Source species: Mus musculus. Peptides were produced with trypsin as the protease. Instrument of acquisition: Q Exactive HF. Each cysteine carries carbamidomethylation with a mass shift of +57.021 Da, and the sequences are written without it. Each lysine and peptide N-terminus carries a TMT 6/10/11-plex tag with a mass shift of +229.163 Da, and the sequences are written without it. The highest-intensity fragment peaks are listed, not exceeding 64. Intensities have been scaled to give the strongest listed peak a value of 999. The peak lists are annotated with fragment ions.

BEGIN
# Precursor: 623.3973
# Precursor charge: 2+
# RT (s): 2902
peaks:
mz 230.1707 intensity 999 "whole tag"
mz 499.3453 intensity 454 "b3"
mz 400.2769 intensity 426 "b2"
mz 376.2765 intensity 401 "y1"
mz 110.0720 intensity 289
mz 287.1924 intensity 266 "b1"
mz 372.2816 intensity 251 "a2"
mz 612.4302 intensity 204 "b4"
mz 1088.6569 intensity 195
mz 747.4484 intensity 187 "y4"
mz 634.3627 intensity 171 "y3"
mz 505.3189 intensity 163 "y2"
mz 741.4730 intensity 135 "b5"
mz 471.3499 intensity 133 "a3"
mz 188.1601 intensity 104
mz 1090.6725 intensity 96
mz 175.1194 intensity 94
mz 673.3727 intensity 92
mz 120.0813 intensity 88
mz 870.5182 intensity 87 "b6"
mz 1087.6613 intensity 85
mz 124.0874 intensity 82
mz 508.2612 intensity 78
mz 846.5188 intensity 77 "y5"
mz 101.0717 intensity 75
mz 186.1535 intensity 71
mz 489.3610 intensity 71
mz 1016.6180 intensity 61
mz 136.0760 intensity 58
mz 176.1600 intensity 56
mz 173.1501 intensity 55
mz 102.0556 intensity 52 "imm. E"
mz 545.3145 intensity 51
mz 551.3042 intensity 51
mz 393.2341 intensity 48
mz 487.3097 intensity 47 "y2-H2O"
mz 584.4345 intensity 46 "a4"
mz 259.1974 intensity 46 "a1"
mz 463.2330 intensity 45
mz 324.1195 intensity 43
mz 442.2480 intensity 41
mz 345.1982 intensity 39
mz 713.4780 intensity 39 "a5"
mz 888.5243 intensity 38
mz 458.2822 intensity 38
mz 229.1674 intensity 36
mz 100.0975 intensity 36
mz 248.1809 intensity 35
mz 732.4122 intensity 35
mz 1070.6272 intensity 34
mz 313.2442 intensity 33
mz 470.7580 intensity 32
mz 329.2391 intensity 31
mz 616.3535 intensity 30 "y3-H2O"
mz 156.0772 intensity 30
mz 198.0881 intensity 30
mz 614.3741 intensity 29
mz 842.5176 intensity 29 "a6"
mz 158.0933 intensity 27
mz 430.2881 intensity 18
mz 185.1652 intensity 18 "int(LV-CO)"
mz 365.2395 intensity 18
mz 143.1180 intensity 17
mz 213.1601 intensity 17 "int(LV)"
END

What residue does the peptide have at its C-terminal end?
That is lysine (K).

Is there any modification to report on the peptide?
Negative.

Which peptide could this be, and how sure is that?
GLVIEEK
Estimated confidence: very high

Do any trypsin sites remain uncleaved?
Zero missed sites.